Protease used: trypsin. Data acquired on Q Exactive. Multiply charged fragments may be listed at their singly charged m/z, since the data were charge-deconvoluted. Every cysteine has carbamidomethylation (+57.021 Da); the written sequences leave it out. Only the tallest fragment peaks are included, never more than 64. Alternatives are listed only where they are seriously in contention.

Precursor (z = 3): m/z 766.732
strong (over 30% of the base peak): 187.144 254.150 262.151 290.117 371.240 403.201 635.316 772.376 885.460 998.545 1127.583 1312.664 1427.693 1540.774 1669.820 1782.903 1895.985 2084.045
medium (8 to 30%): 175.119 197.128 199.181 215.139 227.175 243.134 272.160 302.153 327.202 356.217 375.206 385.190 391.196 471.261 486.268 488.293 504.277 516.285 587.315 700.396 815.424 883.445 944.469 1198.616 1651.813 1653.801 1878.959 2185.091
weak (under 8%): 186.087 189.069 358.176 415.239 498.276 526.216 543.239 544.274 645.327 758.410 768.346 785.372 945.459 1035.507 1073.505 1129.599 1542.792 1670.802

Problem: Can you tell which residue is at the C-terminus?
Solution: Arginine, R.

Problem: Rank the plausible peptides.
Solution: {"ITGMLLEIDNAELLHMLESR": "high"}

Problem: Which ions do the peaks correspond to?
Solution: y1 = 175.119, internal-NA = 186.087, a2 = 187.144, internal-GM = 189.069, b2-H2O = 197.128, internal-LL-CO = 199.181, b2 = 215.139, internal-LL = 227.175, internal-LE = 243.134, b3-H2O = 254.150, y2 = 262.151, b3 = 272.160, internal-TGM = 290.117, internal-GML = 302.153, internal-LLE = 356.217, a4 = 375.206, b4-H2O = 385.190, y3 = 391.196, b4 = 403.201, internal-GMLL = 415.239, y4-H2O = 486.268, a5 = 488.293, b5-H2O = 498.276, y4 = 504.277, b5 = 516.285, y5 = 635.316, b7 = 758.410, y6 = 772.376, y15-NH3++ = 883.445, y7 = 885.460, y8 = 998.545, y9 = 1127.583, y10 = 1198.616, y11 = 1312.664, y12 = 1427.693, y13 = 1540.774, y14-H2O = 1651.813, y14 = 1669.820, y15 = 1782.903, y16-NH3 = 1878.959, y16 = 1895.985, y18 = 2084.045, y19 = 2185.091

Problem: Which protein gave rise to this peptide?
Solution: Polyadenylate-binding protein (NEMVEDRAFT_v1g230864, A7SSV8), residues 532 to 551.

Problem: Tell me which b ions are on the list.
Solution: b2, b3, b4, b5 and b7.